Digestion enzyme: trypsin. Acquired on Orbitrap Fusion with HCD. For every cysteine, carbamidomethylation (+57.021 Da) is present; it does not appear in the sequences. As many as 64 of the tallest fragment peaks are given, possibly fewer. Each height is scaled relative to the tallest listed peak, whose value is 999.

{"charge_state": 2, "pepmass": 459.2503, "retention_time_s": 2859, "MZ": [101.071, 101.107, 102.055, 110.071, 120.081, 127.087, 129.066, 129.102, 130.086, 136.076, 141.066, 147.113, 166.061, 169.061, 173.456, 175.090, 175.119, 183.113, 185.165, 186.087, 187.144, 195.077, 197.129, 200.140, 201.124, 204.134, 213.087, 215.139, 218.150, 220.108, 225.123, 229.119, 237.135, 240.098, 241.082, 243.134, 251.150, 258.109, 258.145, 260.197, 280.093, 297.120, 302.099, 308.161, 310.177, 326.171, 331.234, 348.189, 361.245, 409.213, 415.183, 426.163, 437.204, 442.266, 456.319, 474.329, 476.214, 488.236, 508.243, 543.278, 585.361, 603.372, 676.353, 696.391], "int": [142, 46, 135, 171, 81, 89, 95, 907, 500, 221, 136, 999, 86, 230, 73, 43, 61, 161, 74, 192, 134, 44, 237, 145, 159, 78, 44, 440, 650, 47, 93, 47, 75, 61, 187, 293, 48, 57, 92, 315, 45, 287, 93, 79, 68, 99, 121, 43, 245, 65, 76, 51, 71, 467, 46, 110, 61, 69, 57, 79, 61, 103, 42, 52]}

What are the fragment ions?
147.113 [y1+] | 260.197 [y2+] | 361.245 [y3+] | 474.329 [y4+] | 603.372 [y5+] | 129.102 [y1-H2O+] | 130.086 [y1-NH3+] | 456.319 [y4-H2O+] | 585.361 [y5-H2O+] | 169.061 [b2-H2O+] | 297.120 [b3-H2O+] | 426.163 [b4-H2O+] | 102.055 [a1+] | 101.071 [imm Q] | 101.107 [imm K]

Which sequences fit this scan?
EGQELTLK
Confidence: 99%

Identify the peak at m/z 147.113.
The m/z 147.113 peak is y1+, meaning the last residue (K), charge 1+.